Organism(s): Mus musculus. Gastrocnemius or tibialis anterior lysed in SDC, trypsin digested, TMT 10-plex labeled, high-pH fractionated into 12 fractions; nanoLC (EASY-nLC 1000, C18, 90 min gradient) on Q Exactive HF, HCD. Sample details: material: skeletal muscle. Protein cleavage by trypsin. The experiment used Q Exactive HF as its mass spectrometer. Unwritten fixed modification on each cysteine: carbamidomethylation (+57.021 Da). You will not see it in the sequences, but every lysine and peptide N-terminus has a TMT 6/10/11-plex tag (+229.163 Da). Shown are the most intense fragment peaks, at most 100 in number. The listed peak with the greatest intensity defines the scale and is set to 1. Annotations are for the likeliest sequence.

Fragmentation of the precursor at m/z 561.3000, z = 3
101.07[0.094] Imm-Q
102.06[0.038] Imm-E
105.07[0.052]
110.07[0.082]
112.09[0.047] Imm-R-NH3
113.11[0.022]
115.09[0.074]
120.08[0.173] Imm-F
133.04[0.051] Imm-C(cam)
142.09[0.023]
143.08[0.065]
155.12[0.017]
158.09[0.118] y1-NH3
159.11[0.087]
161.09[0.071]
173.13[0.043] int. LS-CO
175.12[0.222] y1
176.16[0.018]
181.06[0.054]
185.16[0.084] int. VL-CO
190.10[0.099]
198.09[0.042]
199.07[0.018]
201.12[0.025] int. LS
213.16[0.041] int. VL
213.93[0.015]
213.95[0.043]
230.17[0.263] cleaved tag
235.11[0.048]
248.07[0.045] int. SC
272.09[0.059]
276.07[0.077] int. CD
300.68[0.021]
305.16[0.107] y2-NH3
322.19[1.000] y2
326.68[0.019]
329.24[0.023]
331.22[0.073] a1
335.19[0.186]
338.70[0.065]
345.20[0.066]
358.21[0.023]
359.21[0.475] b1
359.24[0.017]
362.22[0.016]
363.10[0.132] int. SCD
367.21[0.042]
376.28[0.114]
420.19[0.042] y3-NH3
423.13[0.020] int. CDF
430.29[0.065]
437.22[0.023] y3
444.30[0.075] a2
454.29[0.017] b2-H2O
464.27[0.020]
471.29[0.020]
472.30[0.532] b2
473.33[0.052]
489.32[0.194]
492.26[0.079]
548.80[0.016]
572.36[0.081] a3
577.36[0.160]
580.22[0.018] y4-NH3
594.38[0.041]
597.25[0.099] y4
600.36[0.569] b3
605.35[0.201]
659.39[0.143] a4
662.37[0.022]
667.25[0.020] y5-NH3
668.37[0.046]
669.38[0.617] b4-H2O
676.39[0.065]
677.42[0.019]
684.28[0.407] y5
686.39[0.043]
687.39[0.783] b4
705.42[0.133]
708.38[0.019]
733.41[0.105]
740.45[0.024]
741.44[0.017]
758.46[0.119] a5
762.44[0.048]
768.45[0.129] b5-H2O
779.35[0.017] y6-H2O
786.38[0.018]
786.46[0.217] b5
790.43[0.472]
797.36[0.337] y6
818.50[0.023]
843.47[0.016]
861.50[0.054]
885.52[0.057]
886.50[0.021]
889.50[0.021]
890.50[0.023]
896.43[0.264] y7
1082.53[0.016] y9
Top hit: ELQSVVLSCDFR
Reliability: 99%
Modified residues: only the fixed ones; Theoretical neutral mass: 1680.8708 Da